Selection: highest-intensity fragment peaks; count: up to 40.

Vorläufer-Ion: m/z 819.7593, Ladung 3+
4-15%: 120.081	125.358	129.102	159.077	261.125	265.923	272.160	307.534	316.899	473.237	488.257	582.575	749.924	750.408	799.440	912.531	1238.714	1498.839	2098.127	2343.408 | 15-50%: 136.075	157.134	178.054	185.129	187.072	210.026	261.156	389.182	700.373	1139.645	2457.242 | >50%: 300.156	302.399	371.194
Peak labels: 261.156 is y2+ +NK; 473.237 is y4+ +PD; 700.373 is y6+ +AR; 799.440 is y7+ +V; 912.531 is y8+ +L; 1139.645 is y10+ +NI; 1238.714 is y11+ +V; 1498.839 is y13+ +PY; 749.924 is y13++; 187.072 is b2+ +DA; 300.156 is b3+ +L; 371.194 is b4+ +A; 129.102 is y1-H2O+; 159.077 is a2+; 272.160 is a3+; 157.134 is int. AL-CO; 185.129 is int. AL; 261.125 is int. PY; 136.075 is Imm-Y
Matches:
* DALAIEGSDSPYVNILVARPDNK: almost certain, 99%
Modifications: none | Molecular formula: C107H173N29O37 | Error: +0.6 ppm | Matched intensity: 64% | Backbone bonds with an ion: 11 of 22 | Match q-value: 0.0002 | Observed mass: 2456.256 Da | Order taken from the database: D1-A2, I5-S10, P11-Y12, N14-I15, A18-R19, P20-D21, N22-K23

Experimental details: The digest was prepared with trypsin. The mass spectrometer used for acquisition was Orbitrap Fusion. Charge deconvolution was applied to those fragments whose charge was readable.